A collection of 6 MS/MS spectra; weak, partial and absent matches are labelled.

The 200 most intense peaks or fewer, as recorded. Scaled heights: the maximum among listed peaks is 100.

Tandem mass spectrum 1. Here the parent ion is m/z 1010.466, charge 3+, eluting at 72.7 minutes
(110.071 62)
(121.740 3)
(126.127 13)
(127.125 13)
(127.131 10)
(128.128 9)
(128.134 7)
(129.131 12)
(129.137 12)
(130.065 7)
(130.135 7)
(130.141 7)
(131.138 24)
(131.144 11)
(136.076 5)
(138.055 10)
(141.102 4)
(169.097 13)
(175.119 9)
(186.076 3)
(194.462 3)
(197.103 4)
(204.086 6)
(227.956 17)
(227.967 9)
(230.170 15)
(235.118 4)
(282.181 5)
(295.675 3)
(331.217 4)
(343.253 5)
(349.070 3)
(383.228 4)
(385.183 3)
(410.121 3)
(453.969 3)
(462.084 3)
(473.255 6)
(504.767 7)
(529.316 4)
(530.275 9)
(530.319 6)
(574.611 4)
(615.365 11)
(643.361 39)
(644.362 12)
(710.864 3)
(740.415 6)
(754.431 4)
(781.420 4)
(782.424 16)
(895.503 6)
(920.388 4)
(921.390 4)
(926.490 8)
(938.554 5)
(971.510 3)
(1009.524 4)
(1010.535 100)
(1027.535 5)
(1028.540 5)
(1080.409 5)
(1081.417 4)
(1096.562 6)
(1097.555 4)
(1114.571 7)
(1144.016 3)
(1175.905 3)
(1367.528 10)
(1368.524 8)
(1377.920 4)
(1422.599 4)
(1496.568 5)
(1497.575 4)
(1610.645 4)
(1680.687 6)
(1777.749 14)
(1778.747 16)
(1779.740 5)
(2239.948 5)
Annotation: 175.119 = y(1), 920.388 = y(7), 1080.409 = y(8), 1367.528 = y(11), 1496.568 = y(12), 1680.687 = y(14), 1777.749 = y(15), 473.255 = b(2), 530.275 = b(3), 643.361 = b(4), 740.415 = b(5), 926.490 = b(6), 1027.535 = b(7), 1114.571 = b(8), 1096.562 = b(8)-H2O, 615.365 = a(4), 141.102 = internal PA-CO, 169.097 = internal PA, 235.118 = internal HP, 282.181 = internal PAL, 385.183 = internal PWT, 110.071 = immonium H, 230.170 = whole tag, 126.127 = tag reporter, 127.125 = tag reporter, 127.131 = tag reporter, 128.128 = tag reporter, 128.134 = tag reporter, 129.131 = tag reporter, 129.137 = tag reporter, 130.135 = tag reporter, 130.141 = tag reporter, 131.138 = tag reporter, 131.144 = tag reporter, 644.362 = b(4) isotope, 921.390 = y(7) isotope, 1028.540 = b(7) isotope, 1081.417 = y(8) isotope, 1368.524 = y(11) isotope, 1497.575 = y(12) isotope, 1778.747 = y(15) isotope, 1779.740 = y(15) 2nd isotope
Peptide candidates:
1) (tmt)-QDGLPWTSHPALEGTEC(cam)GPNMWC(cam)R at M+1	99%
Modified residues: a TMT 6/10/11-plex tag on the N-terminus, carbamidomethylation on C17 and carbamidomethylation on C23 | Intensity explained: 61% | Backbone bonds with an ion: 14 of 23 | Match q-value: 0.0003 | Organism: Drosophila melanogaster | Observed mass: 3028.376 Da (M+1 peak)

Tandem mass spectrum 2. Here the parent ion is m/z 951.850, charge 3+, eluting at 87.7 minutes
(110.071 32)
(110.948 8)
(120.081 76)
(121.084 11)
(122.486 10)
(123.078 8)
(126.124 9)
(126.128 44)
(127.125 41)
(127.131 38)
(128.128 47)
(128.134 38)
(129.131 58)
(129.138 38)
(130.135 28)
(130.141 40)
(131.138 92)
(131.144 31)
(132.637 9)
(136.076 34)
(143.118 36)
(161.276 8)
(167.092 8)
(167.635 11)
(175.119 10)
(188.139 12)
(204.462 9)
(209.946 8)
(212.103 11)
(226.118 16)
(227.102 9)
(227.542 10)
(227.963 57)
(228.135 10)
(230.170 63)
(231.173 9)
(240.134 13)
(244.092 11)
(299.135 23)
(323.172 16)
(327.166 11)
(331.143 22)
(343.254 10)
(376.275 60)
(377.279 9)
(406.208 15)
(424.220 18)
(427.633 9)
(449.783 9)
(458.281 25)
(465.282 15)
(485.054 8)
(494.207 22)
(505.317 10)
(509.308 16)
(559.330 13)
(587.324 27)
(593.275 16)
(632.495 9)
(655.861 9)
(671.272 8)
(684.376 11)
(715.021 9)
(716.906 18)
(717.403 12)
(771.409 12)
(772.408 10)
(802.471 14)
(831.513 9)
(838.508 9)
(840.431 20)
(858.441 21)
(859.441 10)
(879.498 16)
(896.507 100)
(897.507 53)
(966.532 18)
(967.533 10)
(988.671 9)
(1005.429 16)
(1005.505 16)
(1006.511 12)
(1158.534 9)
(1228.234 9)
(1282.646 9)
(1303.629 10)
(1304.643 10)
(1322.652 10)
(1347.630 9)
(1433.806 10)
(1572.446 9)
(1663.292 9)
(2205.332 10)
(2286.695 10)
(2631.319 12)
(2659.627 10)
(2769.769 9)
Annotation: 376.275 = y(1), 896.507 = y(5), 716.906 = y(10)++, 343.254 = b(1), 458.281 = b(2), 587.324 = b(3), 684.376 = b(4), 771.409 = b(5), 858.441 = b(6), 1005.505 = b(7), 840.431 = b(6)-H2O, 1303.629 = b(10)-H2O, 559.330 = a(3), 323.172 = internal PPQ, 327.166 = internal PQT, 424.220 = internal PPQT, 120.081 = immonium F, 230.170 = whole tag, 126.124 = tag reporter, 126.128 = tag reporter, 127.125 = tag reporter, 127.131 = tag reporter, 128.128 = tag reporter, 128.134 = tag reporter, 129.131 = tag reporter, 129.138 = tag reporter, 130.135 = tag reporter, 130.141 = tag reporter, 131.138 = tag reporter, 131.144 = tag reporter, 121.084 = immonium F isotope, 231.173 = whole tag isotope, 377.279 = y(1) isotope, 717.403 = y(10)++ isotope, 772.408 = b(5) isotope, 859.441 = b(6) isotope, 897.507 = y(5) isotope, 1006.511 = b(7) isotope, 1304.643 = b(10)-H2O isotope
Peptide candidates:
1) (tmt)-LDEPSSFSQTVPPQTIPEFFK(tmt) at M+1	90%
Modified residues: a TMT 6/10/11-plex tag on the N-terminus and a TMT 6/10/11-plex tag on K21 | Intensity explained: 60% | Backbone bonds with an ion: 10 of 20 | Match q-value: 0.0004 | Organism: Drosophila melanogaster | Observed mass: 2852.528 Da (M+1 peak)

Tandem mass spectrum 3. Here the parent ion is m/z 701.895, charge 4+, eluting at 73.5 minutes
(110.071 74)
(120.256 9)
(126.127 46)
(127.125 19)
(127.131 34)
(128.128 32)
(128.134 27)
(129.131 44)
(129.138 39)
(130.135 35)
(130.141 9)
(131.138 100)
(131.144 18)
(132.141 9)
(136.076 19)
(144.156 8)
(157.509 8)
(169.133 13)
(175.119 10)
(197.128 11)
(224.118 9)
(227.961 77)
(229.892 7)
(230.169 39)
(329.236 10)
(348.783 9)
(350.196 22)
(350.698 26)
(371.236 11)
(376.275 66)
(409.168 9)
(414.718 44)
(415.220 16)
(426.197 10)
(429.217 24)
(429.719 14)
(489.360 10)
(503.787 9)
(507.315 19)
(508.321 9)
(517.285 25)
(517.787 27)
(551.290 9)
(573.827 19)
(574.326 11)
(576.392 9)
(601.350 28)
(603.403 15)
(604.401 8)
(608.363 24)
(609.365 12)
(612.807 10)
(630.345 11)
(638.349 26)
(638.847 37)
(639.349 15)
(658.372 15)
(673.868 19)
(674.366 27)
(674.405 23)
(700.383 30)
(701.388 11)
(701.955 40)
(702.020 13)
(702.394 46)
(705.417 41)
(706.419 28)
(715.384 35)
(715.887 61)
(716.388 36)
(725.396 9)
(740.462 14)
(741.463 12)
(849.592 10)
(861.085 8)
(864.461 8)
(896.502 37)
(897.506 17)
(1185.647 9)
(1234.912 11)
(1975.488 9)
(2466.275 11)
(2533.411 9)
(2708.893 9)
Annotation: 376.275 = y(1), 507.315 = y(2), 608.363 = y(3), 705.417 = y(4), 329.236 = b(1), 896.502 = b(7), 517.285 = b(8)++, 573.827 = b(9)++, 638.349 = b(10)++, 673.868 = b(11)++, 715.384 = b(12)-H2O++, 415.220 = internal LEAT, 426.197 = internal PVND, 110.071 = immonium H, 230.169 = whole tag, 126.127 = tag reporter, 127.125 = tag reporter, 127.131 = tag reporter, 128.128 = tag reporter, 128.134 = tag reporter, 129.131 = tag reporter, 129.138 = tag reporter, 130.135 = tag reporter, 130.141 = tag reporter, 131.138 = tag reporter, 131.144 = tag reporter, 132.141 = tag reporter isotope, 508.321 = y(2) isotope, 517.787 = b(8)++ isotope, 574.326 = b(9)++ isotope, 609.365 = y(3) isotope, 638.847 = b(10)++ isotope, 639.349 = b(10)++ 2nd isotope, 674.366 = b(11)++ isotope, 706.419 = y(4) isotope, 715.887 = b(12)-H2O++ isotope, 716.388 = b(12)-H2O++ 2nd isotope, 897.506 = b(7) isotope
Peptide candidates:
1) (tmt)-VNEGAPVHLEATLIPVNDPTMK(tmt) at M+1	70%
2) (tmt)-VNEGAPVHLEATLIPVN(deam)DPTMK(tmt)	15%
Organism: Drosophila melanogaster | Observed mass: 2803.551 Da (M+1 peak)

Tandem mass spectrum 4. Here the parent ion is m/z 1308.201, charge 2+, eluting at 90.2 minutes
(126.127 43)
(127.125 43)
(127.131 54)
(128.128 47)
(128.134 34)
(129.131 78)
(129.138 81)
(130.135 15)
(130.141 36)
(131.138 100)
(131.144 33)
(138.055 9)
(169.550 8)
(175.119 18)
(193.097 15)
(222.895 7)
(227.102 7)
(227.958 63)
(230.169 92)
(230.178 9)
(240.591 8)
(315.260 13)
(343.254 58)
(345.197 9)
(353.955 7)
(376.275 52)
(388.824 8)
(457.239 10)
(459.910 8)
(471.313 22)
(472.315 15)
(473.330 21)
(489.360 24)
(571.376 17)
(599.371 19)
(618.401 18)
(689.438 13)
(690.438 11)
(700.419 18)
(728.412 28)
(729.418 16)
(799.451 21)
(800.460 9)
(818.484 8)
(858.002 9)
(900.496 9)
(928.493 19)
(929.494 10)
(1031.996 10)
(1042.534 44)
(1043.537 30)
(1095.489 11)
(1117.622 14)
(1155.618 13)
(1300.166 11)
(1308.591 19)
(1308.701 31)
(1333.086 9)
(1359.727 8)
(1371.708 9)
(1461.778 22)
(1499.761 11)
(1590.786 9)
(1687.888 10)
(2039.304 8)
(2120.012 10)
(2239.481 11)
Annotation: 376.275 = y(1), 489.360 = y(2), 618.401 = y(3), 689.438 = y(4), 818.484 = y(5), 1117.622 = y(7), 1359.727 = y(9), 343.254 = b(1), 471.313 = b(2), 599.371 = b(3), 728.412 = b(4), 799.451 = b(5), 928.493 = b(6), 1042.534 = b(7), 1155.618 = b(8), 315.260 = a(1), 571.376 = a(3), 700.419 = a(4), 900.496 = a(6), 457.239 = internal ITNQ, 230.169 = whole tag, 126.127 = tag reporter, 127.125 = tag reporter, 127.131 = tag reporter, 128.128 = tag reporter, 128.134 = tag reporter, 129.131 = tag reporter, 129.138 = tag reporter, 130.135 = tag reporter, 130.141 = tag reporter, 131.138 = tag reporter, 131.144 = tag reporter, 690.438 = y(4) isotope, 729.418 = b(4) isotope, 800.460 = b(5) isotope, 929.494 = b(6) isotope, 1043.537 = b(7) isotope
Peptide candidates:
1) (tmt)-LQQEAENITNQLE(cam)EAELK(tmt)	70%
Observed mass: 2614.387 Da

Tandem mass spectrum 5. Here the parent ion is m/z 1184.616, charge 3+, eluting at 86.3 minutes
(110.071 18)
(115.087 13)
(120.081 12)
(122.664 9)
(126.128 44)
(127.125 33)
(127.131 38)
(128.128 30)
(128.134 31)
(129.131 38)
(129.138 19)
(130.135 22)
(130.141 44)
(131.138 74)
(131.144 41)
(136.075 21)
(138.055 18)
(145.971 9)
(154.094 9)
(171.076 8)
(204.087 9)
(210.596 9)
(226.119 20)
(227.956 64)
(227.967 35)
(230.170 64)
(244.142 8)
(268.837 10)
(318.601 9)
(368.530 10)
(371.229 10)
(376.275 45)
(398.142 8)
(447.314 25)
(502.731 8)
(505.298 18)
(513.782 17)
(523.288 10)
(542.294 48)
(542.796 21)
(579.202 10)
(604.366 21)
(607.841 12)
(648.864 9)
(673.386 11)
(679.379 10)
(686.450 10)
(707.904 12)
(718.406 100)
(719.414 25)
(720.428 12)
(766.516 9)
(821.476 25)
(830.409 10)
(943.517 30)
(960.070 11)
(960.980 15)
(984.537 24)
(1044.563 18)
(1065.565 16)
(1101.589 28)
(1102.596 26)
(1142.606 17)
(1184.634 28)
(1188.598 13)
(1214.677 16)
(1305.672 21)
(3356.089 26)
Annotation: 376.275 = y(1), 447.314 = y(2), 720.428 = y(4), 821.476 = y(5), 984.537 = y(6), 1142.606 = y(8), 1305.672 = y(9), 505.298 = b(2), 604.366 = b(3), 718.406 = b(4), 943.517 = b(6), 1044.563 = b(7), 1101.589 = b(8), 1214.677 = b(9), 226.119 = internal PQ, 371.229 = internal TGLV, 120.081 = immonium F, 136.075 = immonium Y, 230.170 = whole tag, 126.128 = tag reporter, 127.125 = tag reporter, 127.131 = tag reporter, 128.128 = tag reporter, 128.134 = tag reporter, 129.131 = tag reporter, 129.138 = tag reporter, 130.135 = tag reporter, 130.141 = tag reporter, 131.138 = tag reporter, 131.144 = tag reporter, 719.414 = b(4) isotope, 1102.596 = b(8) isotope
Peptide candidates:
1) (tmt)-FQVNPQTGLVTISSVSQDDYGTYTC(cam)LAK(tmt) at M+1	98%
Modified residues: a TMT 6/10/11-plex tag on the N-terminus, carbamidomethylation on C25 and a TMT 6/10/11-plex tag on K28 | Intensity explained: 64% | Backbone bonds with an ion: 14 of 27 | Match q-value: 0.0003 | Observed mass: 3550.826 Da (M+1 peak)

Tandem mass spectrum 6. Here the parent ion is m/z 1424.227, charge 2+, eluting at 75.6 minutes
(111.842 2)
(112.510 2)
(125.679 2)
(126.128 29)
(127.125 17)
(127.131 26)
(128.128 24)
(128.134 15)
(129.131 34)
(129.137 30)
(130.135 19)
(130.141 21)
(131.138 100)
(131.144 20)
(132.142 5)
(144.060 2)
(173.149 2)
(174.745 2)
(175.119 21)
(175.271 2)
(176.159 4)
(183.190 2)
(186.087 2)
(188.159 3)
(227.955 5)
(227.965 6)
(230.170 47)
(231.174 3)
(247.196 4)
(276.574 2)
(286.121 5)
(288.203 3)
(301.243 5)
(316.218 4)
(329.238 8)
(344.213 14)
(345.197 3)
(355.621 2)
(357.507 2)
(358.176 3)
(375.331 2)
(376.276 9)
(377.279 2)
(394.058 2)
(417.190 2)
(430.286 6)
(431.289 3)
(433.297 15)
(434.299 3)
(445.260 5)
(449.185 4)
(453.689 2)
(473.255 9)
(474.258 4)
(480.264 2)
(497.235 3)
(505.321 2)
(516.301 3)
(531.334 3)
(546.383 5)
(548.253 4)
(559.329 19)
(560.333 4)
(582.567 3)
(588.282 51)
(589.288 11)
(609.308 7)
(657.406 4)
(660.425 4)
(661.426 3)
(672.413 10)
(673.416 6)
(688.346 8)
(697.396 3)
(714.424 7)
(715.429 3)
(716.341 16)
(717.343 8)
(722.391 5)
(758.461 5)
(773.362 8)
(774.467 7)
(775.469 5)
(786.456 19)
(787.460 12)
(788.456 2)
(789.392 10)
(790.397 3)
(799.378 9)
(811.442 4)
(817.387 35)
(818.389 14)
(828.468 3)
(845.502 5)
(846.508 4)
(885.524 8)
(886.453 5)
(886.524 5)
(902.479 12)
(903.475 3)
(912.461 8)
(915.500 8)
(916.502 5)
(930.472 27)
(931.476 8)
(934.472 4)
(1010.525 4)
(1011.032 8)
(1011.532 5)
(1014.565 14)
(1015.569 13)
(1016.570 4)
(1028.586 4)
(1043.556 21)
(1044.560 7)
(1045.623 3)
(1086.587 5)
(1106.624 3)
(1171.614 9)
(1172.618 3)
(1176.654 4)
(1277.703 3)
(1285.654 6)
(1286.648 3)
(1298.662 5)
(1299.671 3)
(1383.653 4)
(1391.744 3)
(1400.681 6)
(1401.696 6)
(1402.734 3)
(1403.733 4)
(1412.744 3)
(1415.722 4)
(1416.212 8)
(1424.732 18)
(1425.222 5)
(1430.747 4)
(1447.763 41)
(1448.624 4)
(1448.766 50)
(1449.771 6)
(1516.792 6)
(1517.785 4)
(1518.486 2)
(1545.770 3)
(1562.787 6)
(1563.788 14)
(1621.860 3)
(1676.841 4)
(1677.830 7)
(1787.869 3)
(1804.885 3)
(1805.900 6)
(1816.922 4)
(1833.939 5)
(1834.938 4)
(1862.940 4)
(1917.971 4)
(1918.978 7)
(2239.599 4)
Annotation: 175.119 = y(1), 288.203 = y(2), 657.406 = y(6), 714.424 = y(7), 828.468 = y(8), 915.500 = y(9), 1028.586 = y(10), 1447.763 = y(14), 1562.787 = y(15), 1676.841 = y(16), 1804.885 = y(17), 1917.971 = y(18), 344.213 = b(1), 473.255 = b(2), 588.282 = b(3), 716.341 = b(4), 817.387 = b(5), 930.472 = b(6), 1043.556 = b(7), 1171.614 = b(8), 1285.654 = b(9), 1400.681 = b(10), 697.396 = y(7)-NH3, 811.442 = y(8)-NH3, 1430.747 = y(14)-NH3, 1545.770 = y(15)-NH3, 1787.869 = y(17)-NH3, 799.378 = b(5)-H2O, 912.461 = b(6)-H2O, 1383.653 = b(10)-NH3, 316.218 = a(1), 445.260 = a(2), 688.346 = a(4), 789.392 = a(5), 902.479 = a(6), 1415.722 = precursor-NH3++, 186.087 = internal GQ, 230.170 = whole tag, 126.128 = tag reporter, 127.125 = tag reporter, 127.131 = tag reporter, 128.128 = tag reporter, 128.134 = tag reporter, 129.131 = tag reporter, 129.137 = tag reporter, 130.135 = tag reporter, 130.141 = tag reporter, 131.138 = tag reporter, 131.144 = tag reporter, 132.142 = tag reporter isotope, 231.174 = whole tag isotope, 474.258 = b(2) isotope, 589.288 = b(3) isotope, 715.429 = y(7) isotope, 717.343 = b(4) isotope, 790.397 = a(5) isotope, 818.389 = b(5) isotope, 903.475 = a(6) isotope, 916.502 = y(9) isotope, 931.476 = b(6) isotope, 1044.560 = b(7) isotope, 1172.618 = b(8) isotope, 1286.648 = b(9) isotope, 1401.696 = b(10) isotope, 1416.212 = precursor-NH3++ isotope, 1448.766 = y(14) isotope, 1449.771 = y(14) 2nd isotope, 1677.830 = y(16) isotope, 1805.900 = y(17) isotope, 1918.978 = y(18) isotope
Peptide candidates:
1) (tmt)-NEDQTILQNN(deam)GNTFLSNGAGQIIR	99%
Modified residues: a TMT 6/10/11-plex tag on the N-terminus and deamidation on N10 | Intensity explained: 67% | Backbone bonds with an ion: 17 of 23 | Observed mass: 2846.439 Da

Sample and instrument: The sample comes from Drosophila melanogaster. Conditions of this sample: material: embryos; time: 18-24 h after egg laying; extract: anti-HA immunoprecipitation; mixed conditions: BRWD3-HA IP and Oregon-R control IP, 3 replicates each. Cleaved with trypsin. Mass spectrometer Orbitrap Fusion, fragmentation HCD.